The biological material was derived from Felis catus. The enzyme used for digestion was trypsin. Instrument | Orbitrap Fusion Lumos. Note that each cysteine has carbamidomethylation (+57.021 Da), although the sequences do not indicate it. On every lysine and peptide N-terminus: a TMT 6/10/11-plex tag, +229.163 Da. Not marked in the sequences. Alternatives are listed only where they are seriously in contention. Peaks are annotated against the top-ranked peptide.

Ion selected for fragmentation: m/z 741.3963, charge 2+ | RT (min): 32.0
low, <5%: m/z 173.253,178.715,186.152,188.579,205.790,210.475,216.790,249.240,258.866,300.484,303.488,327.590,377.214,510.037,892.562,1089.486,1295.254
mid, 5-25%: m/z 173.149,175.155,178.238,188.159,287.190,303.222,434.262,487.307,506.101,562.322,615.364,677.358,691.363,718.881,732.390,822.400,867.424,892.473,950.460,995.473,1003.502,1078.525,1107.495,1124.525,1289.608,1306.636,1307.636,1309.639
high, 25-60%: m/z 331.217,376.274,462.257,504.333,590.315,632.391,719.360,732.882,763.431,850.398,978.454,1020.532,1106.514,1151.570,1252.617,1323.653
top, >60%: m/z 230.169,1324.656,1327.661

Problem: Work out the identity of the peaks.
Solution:
  230.169 cleaved tag
  303.222 a1
  331.217 b1
  376.274 y1
  434.262 a2
  462.257 b2
  487.307 y2-NH3
  504.333 y2
  562.322 a3
  590.315 b3
  615.364 y3-NH3
  632.391 y3
  691.363 a4
  719.360 b4
  732.390 precursor-H2O^2
  732.882 precursor-NH3^2
  763.431 y4
  822.400 a5
  850.398 b5
  892.473 y5
  950.460 a6
  978.454 b6
  1003.502 y6-NH3
  1020.532 y6
  1078.525 a7
  1089.486 b7-NH3
  1106.514 b7
  1151.570 y7

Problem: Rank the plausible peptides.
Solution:
* TMQEMQQK (99%)

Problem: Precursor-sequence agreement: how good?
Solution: With a calculated m/z of 741.3965, the error comes to -0.2 ppm.